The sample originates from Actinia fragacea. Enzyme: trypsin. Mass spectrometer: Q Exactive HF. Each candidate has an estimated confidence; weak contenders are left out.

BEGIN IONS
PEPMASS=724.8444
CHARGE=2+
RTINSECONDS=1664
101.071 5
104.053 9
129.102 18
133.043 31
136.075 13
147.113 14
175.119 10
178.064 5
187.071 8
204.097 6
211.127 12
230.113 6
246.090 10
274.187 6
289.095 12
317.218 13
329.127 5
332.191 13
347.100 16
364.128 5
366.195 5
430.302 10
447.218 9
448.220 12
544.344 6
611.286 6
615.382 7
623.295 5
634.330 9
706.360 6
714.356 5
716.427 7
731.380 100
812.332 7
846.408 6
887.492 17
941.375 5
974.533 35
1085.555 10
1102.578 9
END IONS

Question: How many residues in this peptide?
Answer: It has 14 residues.

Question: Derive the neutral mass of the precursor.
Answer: Subtract 1.00728 from the m/z and multiply the result by 2: 1447.674 Da.

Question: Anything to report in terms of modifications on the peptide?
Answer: Yes, it bears carbamidomethylation on C3.

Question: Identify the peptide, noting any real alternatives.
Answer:
  DAC(cam)QSGNTANIGLK [firm]

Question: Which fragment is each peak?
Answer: Q immonium at 101.071, y(1)-H2O at 129.102, C(cam) immonium at 133.043, y(1) at 147.113, b(2) at 187.071, y(3) at 317.218, b(3) at 347.100, y(4) at 430.302, y(5) at 544.344, y(6) at 615.382, y(12)-NH3++ at 623.295, y(7) at 716.427, y(9) at 887.492, y(10) at 974.533, y(11)-NH3 at 1085.555, y(11) at 1102.578